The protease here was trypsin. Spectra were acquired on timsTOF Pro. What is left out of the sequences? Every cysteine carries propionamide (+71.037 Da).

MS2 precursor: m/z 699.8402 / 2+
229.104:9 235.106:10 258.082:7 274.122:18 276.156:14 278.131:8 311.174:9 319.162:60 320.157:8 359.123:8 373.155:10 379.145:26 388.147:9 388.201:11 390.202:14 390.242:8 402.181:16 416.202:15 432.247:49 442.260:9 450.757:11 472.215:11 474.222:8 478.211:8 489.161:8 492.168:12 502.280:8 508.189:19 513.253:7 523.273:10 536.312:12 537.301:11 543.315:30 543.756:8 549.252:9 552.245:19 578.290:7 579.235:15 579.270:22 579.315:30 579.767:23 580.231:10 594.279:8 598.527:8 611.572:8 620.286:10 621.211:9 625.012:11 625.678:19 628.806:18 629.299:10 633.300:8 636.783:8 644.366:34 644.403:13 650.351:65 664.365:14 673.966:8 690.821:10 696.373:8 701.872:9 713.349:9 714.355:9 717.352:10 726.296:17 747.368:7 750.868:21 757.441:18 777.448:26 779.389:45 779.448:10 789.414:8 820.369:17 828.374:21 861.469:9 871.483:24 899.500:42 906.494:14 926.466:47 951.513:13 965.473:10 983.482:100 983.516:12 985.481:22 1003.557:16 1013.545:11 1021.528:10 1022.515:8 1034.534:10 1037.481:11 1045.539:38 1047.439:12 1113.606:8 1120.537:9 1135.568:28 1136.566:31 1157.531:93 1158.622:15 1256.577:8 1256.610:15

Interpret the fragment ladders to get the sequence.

With m/z 699.8402 and charge 2+, the precursor has a neutral mass of 1397.666 Da.

y ladder, read from the C-terminal end, beginning with water plus a proton (19.018):
y(n) 319.162: +300.144 = a gap, left open
y(n) 432.247: +113.085 = L/I
y(n) 579.315: +147.068 = F
y(n) 650.351: +71.036 = A
y(n) 779.389: +129.038 = E
y(n) 926.466: +147.077 = F
y(n) 983.482: +57.016 = G
y(n) 1157.531: +174.049 = C(+71.04)
y(n) 1256.610: +99.079 = V
MH+ minus the last y ion: 142.06 = possibly A + A

b series, reading in from the N-terminus, initial value a proton (1.007):
b(n) 416.202: +415.195 = a gap, left open
b(n) 620.286: +204.084 = a gap consistent with F + G
b(n) 820.369: +200.083 = a gap consistent with A + E

These steps get as far as <gap 142.06>VCGFEAFL<gap 300.144>, leaving the gaps open. L = Leu or Ile.

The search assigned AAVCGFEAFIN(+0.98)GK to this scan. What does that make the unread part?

Gap 142.06 -> AA (142.074)
Gap 300.144 -> N(+0.98)GK (300.143)
Calculated mass 1397.665 Da; observed 1397.666 Da.

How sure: 95%
Peak annotations: y9 = 983.482, y10 = 1157.531, y6 = 650.351, y3 = 319.162, y4 = 432.247, y8 = 926.466, y7 = 779.389, y5 = 579.315, int CGF = 379.145, y10 2+ M+1 = 579.767, y10 2+ = 579.270, int CGFE = 508.189, y11 2+ = 628.806, b8 = 820.369, int AVCG = 402.181, b4 = 416.202, y11 = 1256.610, y7 2+ = 390.202, a4 = 388.201, y9-H2O = 965.473, b6 = 620.286, int VCGF = 478.211